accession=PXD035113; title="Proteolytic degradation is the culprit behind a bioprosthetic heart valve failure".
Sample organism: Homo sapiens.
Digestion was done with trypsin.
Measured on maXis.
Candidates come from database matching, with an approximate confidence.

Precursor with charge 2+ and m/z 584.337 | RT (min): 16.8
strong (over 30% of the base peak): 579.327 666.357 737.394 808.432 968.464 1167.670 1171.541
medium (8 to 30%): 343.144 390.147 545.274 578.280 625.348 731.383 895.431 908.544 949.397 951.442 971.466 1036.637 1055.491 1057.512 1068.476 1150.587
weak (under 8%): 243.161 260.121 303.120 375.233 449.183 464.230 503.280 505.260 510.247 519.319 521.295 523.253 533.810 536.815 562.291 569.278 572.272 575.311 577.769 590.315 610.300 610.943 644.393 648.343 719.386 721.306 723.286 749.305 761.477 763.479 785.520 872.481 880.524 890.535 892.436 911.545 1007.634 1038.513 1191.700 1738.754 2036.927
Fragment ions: {"y6": 761.477, "y7 +F": 908.544, "y8 +K": 1036.637, "y7-H2O": 890.535, "precursor": 1167.670}
Best match: MKFTRPLFK
Chance of being right: 90%
Modifications: none
Calculated mass: 1166.6634 Da
Bonds covered: 3 of 8
Source protein: Leukotriene A-4 hydrolase (LTA4H, P09960)
Protein positions: 565-573
Protein's organism: Homo sapiens
Observed mass: 1166.659 Da